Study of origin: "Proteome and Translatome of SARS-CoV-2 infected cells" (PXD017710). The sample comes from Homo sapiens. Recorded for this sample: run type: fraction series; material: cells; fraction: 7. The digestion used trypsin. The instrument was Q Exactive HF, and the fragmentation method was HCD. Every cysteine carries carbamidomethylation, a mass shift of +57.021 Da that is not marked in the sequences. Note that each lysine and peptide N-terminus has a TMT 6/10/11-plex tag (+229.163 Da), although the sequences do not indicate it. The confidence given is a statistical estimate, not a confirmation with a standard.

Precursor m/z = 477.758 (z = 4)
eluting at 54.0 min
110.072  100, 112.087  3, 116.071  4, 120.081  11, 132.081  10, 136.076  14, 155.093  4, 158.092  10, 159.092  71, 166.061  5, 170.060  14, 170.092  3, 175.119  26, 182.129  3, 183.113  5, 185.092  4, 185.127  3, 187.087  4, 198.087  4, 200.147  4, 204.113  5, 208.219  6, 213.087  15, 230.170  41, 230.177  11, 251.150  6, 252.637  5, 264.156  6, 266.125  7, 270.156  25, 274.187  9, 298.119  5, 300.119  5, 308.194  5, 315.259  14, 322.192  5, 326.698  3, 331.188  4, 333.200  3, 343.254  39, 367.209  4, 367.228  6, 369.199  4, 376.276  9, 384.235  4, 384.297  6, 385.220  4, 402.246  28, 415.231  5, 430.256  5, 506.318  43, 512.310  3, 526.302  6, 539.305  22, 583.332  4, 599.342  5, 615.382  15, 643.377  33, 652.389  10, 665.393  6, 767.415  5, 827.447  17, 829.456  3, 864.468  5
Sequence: LYHWQSPDIHQVR
P(correct): 0.99
Other candidates: -
Formula: C85[13C]4H131N24[15N]O22 | Theoretical neutral mass: 1907.0005 Da | Share of listed intensity explained: 75% | Cleavages seen: 11 of 12 | Organism: Homo sapiens | Precursor neutral mass: 1907.003 Da
What each peak is:
110.072  100 "immonium H", 112.087  3 "immonium R-NH3", 116.071  4 "?", 120.081  11 "?", 132.081  10 "?", 136.076  14 "immonium Y", 155.093  4 "?", 158.092  10 "y1-NH3", 159.092  71 "immonium W", 166.061  5 "?", 170.060  14 "?", 170.092  3 "?", 175.119  26 "y1", 182.129  3 "?", 183.113  5 "?", 185.092  4 "SP internal", 185.127  3 "?", 187.087  4 "?", 198.087  4 "?", 200.147  4 "?", 204.113  5 "?", 208.219  6 "?", 213.087  15 "PD internal", 230.170  41 "whole tag", 230.177  11 "?", 251.150  6 "IH internal", 252.637  5 "?", 264.156  6 "?", 266.125  7 "HQ internal", 270.156  25 "y4++", 274.187  9 "y2", 298.119  5 "?", 300.119  5 "SPD internal", 308.194  5 "?", 315.259  14 "a1", 322.192  5 "b3++", 326.698  3 "y5++", 331.188  4 "?", 333.200  3 "?", 343.254  39 "b1", 367.209  4 "?", 367.228  6 "?", 369.199  4 "?", 376.276  9 "?", 384.235  4 "y3-H2O", 384.297  6 "?", 385.220  4 "y3-NH3", 402.246  28 "y3", 415.231  5 "b4++", 430.256  5 "?", 506.318  43 "b2", 512.310  3 "?", 526.302  6 "?", 539.305  22 "y4", 583.332  4 "?", 599.342  5 "?", 615.382  15 "a3", 643.377  33 "b3", 652.389  10 "y5", 665.393  6 "?", 767.415  5 "y6", 827.447  17 "?", 829.456  3 "b4", 864.468  5 "y7"